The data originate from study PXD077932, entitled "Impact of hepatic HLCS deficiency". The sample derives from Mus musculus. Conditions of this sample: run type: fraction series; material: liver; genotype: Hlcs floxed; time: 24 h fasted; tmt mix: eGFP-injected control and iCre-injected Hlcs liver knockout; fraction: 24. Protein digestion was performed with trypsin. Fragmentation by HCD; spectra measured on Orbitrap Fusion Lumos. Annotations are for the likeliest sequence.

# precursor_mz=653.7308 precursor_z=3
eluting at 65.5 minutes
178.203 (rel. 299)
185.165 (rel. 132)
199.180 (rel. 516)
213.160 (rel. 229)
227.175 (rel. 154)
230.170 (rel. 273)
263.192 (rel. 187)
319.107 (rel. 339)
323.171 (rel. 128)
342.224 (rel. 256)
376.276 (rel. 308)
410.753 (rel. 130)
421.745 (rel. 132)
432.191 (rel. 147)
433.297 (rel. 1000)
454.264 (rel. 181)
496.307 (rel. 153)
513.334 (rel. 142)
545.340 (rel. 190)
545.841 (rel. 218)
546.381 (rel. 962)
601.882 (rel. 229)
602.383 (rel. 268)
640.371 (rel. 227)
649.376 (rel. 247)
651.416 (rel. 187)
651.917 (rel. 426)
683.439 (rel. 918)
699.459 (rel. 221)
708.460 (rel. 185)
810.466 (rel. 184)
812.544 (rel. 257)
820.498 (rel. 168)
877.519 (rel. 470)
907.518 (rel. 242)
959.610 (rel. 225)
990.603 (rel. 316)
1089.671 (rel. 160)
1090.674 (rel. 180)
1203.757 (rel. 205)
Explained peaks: y1 376.276 | y2 433.297 | y3 546.381 | y4 683.439 | y4++ 342.224 | y5 820.498 | y5++ 410.753 | y6 877.519 | y7 990.603 | y8 1089.671 | y8++ 545.340 | y9++ 601.882 | y10++ 651.416 | b2 227.175 | a2 199.180 | int(IV-CO) 185.165 | int(IV) 213.160 | int(GNM(ox)) 319.107 | int(LGNM(ox)) 432.191 | cleaved tag 230.170 | y8++ 13C 545.841 | y9++ 13C 602.383 | y8 13C 1090.674
Assignment: LLGNM(ox)IVIVLGHHLGK(tmt)
Estimated confidence: 99%
Modifications: oxidation on M5 and a TMT 6/10/11-plex tag on K16; Chemical formula: C87[13C]4H156N23[15N]O21S; Monoisotopic mass: 1958.1702 Da; Precursor mass error: +0.2 ppm; Explained intensity: 68%; Bond coverage: 11 of 15; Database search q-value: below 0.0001; Observed mass: 1958.171 Da; Order not fixed by the main ion series: G3-I6